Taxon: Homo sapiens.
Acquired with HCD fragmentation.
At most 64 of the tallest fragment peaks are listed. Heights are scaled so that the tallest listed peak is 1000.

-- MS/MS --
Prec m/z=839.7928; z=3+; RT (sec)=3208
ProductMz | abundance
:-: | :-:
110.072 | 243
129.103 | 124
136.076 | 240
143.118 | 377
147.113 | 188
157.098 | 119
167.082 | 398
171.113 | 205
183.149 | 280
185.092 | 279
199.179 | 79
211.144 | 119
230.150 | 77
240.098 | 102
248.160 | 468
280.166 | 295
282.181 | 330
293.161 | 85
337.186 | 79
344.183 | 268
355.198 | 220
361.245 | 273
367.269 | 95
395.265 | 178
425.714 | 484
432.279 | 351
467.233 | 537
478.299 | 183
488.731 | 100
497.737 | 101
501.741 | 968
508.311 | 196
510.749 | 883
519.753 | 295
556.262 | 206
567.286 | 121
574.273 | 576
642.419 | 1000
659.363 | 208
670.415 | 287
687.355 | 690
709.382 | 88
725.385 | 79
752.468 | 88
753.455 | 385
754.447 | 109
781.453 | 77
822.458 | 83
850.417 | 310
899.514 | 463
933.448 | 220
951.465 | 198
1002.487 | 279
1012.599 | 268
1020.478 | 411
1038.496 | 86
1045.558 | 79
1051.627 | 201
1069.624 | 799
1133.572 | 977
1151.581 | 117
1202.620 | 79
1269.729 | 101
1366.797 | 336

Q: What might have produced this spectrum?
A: (ac)-LHGSHLYTSLPSLGLEQPLALTK [near certain]

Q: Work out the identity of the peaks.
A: 147.113 [y1], 248.160 [y2], 361.245 [y3], 432.279 [y4], 642.419 [y6], 899.514 [y8], 1012.599 [y9], 1069.624 [y10], 1269.729 [y12], 1366.797 [y13], 293.161 [b2], 574.273 [b5], 687.355 [b6], 344.183 [b6^2], 850.417 [b7], 425.714 [b7^2], 951.465 [b8], 1038.496 [b9], 519.753 [b9^2], 1151.581 [b10], 129.103 [y1-H2O], 230.150 [y2-H2O], 752.468 [y7-H2O], 753.455 [y7-NH3], 1051.627 [y10-H2O], 556.262 [b5-H2O], 933.448 [b8-H2O], 467.233 [b8-H2O^2], 1020.478 [b9-H2O], 510.749 [b9-H2O^2], 1133.572 [b10-H2O], 567.286 [b10-H2O^2], 659.363 [a6], 143.118 [int LG-CO], 157.098 [int PS-CO], 167.082 [int PS-H2O], 171.113 [int LG], 183.149 [int LP-CO], 185.092 [int PS], 211.144 [int LP], 282.181 [int PLA], 355.198 [int PSLG], 395.265 [int PLAL], 110.072 [H immonium], 136.076 [Y immonium]